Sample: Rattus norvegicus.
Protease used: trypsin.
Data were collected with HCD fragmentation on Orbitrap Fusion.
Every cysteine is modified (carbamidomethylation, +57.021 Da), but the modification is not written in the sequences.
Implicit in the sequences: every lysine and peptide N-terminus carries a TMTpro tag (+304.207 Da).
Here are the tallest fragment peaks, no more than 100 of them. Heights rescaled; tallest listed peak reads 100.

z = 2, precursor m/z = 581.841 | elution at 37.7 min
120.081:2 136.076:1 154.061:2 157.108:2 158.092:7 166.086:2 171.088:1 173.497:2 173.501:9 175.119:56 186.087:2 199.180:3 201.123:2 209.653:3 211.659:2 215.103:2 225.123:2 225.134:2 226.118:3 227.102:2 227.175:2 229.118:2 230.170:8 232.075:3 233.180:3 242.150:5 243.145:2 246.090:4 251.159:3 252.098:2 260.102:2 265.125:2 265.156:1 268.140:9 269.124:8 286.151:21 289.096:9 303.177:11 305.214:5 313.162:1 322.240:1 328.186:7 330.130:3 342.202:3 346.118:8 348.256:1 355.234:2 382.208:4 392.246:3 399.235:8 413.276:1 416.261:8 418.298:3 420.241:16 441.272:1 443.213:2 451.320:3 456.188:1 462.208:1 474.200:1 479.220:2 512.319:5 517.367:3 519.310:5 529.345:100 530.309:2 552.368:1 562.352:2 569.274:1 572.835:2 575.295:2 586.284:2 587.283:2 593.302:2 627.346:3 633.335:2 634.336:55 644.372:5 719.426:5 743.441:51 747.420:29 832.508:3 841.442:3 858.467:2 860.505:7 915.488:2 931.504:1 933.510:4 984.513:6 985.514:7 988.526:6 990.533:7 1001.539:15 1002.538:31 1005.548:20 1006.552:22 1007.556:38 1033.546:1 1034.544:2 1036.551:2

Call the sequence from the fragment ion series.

Precursor (2+) at m/z 581.841: neutral mass 1161.667 Da.

The y series goes from the C-terminus, and its starting value is water plus a proton (19.018):
y1 175.119: +156.101 = R
y2 303.177: +128.058 = Q
y3 416.261: +113.084 = L/I
y4 529.345: +113.084 = L/I
y5 644.372: +115.027 = D
y6 743.441: +99.069 = V
Between the last y ion and the whole peptide (MH+): 419.23 = D with the terminal +304.21

Take a proton (1.007) as the start and read the b series from the N-terminus:
b1 420.241: +419.234 = D with the terminal +304.21
b2 519.310: +99.069 = V
b3 634.336: +115.026 = D
b4 747.420: +113.084 = L/I
b5 860.505: +113.085 = L/I
What remains between the final b ion and the whole peptide (MH+, less water)? 284.16 = maybe Q + R; order not shown

Matched to DVDLLQR, 1161.668 Da calc. Caveat: nothing in these steps tells L from I.

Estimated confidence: high
Identified fragments:
y_1-H2O+ 157.108
y_1-NH3+ 158.092
y_1+ 175.119
int(LL-CO) 199.180
int(DL-CO) 201.123
int(VD) 215.103
int(LL) 227.175
int(DL) 229.118
int(LQ) 242.150
y_2-NH3+ 286.151
y_2+ 303.177
whole tag 305.214
int(VDL) 328.186
int(DLL) 342.202
int(LLQ) 355.234
a_1+ 392.246
y_3-NH3+ 399.235
y_3+ 416.261
b_1+ 420.241
int(VDLL) 441.272
y_4-NH3+ 512.319
b_2+ 519.310
y_4+ 529.345
prec-H2O++ 572.835
y_5-NH3+ 627.346
b_3+ 634.336
y_5+ 644.372
a_4+ 719.426
y_6+ 743.441
b_4+ 747.420
a_5+ 832.508
b_5+ 860.505